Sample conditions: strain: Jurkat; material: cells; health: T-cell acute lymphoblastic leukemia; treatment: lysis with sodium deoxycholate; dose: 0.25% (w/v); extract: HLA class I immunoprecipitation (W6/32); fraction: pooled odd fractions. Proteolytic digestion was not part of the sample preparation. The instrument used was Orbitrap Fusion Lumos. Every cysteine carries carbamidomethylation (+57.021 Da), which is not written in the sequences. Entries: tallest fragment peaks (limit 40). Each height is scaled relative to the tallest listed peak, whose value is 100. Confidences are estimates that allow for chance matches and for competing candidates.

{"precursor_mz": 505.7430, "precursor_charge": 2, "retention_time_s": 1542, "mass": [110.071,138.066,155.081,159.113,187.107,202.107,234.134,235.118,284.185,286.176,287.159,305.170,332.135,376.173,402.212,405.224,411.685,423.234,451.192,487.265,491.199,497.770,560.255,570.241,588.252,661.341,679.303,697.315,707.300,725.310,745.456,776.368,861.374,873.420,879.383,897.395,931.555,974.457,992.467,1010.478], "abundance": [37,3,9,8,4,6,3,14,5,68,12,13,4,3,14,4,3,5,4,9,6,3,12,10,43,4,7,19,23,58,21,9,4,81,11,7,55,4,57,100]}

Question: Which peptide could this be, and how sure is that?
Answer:
* HPDTHHPGL	0.99

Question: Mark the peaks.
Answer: 286.176 [y3], 423.234 [y4], 661.341 [y6], 776.368 [y7], 873.420 [y8], 235.118 [b2], 451.192 [b4], 588.252 [b5], 725.310 [b6], 411.685 [b7 2+], 879.383 [b8], 405.224 [y4-H2O], 332.135 [b3-H2O], 570.241 [b5-H2O], 707.300 [b6-H2O], 861.374 [b8-H2O], 560.255 [a5], 697.315 [a6], 1010.478 [prec], 155.081 [int(PG)], 376.173 [int(THH)], 491.199 [int(DTHH)], 110.071 [immonium H]

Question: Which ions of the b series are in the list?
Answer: b2, b4, b5, b6, b7 and b8.